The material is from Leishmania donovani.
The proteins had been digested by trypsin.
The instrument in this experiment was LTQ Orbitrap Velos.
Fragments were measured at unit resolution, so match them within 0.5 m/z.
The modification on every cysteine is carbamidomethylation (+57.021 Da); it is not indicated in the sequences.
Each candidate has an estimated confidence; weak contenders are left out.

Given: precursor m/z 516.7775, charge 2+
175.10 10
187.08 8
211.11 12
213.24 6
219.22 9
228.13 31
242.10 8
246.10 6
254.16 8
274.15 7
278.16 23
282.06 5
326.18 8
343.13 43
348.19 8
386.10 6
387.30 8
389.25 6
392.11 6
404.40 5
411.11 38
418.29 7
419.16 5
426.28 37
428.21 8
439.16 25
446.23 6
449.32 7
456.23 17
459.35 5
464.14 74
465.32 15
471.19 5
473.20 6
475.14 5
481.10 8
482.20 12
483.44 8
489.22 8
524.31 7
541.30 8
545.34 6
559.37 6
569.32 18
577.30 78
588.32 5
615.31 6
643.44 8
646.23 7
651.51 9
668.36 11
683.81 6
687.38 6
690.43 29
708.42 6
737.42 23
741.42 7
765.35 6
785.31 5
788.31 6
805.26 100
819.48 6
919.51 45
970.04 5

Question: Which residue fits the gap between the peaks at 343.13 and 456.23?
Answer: The observed gap, 113.10, agrees with the residue mass of leucine or isoleucine (L/I), 113.08.

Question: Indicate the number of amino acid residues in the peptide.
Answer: 9 residues in total.

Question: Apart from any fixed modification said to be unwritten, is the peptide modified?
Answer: No, there is none to report.

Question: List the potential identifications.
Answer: {"INDLLGEMK": "99%"}

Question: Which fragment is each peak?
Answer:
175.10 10 none
187.08 8 none
211.11 12 b2-NH3
213.24 6 none
219.22 9 none
228.13 31 b2
242.10 8 none
246.10 6 none
254.16 8 none
274.15 7 none
278.16 23 y2
282.06 5 none
326.18 8 b3-NH3
343.13 43 b3
348.19 8 none
386.10 6 none
387.30 8 none
389.25 6 y3-H2O
392.11 6 none
404.40 5 none
411.11 38 none
418.29 7 none
419.16 5 none
426.28 37 none
428.21 8 a4
439.16 25 b4-NH3
446.23 6 y4-H2O
449.32 7 none
456.23 17 b4
459.35 5 none
464.14 74 y4
465.32 15 y4 isotope
471.19 5 none
473.20 6 none
475.14 5 none
481.10 8 none
482.20 12 none
483.44 8 none
489.22 8 none
524.31 7 none
541.30 8 a5
545.34 6 none
559.37 6 y5-H2O
569.32 18 b5
577.30 78 y5
588.32 5 none
615.31 6 none
643.44 8 none
646.23 7 none
651.51 9 none
668.36 11 none
683.81 6 none
687.38 6 none
690.43 29 y6
708.42 6 none
737.42 23 b7-H2O
741.42 7 none
765.35 6 none
785.31 5 none
788.31 6 y7-NH3
805.26 100 y7
819.48 6 none
919.51 45 y8
970.04 5 none

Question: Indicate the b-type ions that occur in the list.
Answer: b2, b3, b4 and b5.

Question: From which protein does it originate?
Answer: AMP-binding enzyme family protein (CGC21_23135, E9B7P0), residues 303 to 311; it is shared, with other genes numbering 3.

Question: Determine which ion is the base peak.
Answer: Ion: y7. m/z: 805.26. Corresponds to the last 7 residues (DLLGEMK), charge 1+.